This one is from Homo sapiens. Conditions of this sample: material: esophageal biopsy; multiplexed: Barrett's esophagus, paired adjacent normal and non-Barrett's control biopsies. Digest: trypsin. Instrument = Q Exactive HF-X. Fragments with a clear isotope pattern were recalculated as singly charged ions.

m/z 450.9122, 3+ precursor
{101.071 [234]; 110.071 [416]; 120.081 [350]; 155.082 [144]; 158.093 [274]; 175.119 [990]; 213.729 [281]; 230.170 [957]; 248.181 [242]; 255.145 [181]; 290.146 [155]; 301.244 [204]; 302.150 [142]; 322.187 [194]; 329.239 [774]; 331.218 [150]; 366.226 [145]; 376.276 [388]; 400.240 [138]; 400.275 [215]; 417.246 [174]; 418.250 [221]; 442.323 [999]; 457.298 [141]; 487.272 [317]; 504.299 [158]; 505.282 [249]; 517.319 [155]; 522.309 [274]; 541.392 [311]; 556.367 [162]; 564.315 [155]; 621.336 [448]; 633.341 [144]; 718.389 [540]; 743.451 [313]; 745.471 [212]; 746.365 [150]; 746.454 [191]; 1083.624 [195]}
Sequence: (tmt)-TSSQPGFLER - 0.99
Modified residues: a TMT 6/10/11-plex tag on the N-terminus | Monoisotopic mass: 1349.7142 Da | Error: +0.4 ppm | Cleavages seen: 8 of 9 | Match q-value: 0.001 | Residues the ladder does not order: L8-E9
Ion assignments: [(101.07, "imm. Q"), (120.08, "imm. F"), (158.09, "y(1)-NH3"), (175.12, "y(1)"), (230.17, "intact tag"), (302.15, "int(PGF)"), (331.22, "b(1)"), (400.24, "b(2)-H2O"), (417.25, "y(3)"), (418.25, "b(2)"), (487.27, "b(3)-H2O"), (505.28, "b(3)"), (564.32, "y(4)"), (621.34, "y(5)"), (633.34, "b(4)"), (718.39, "y(6)")]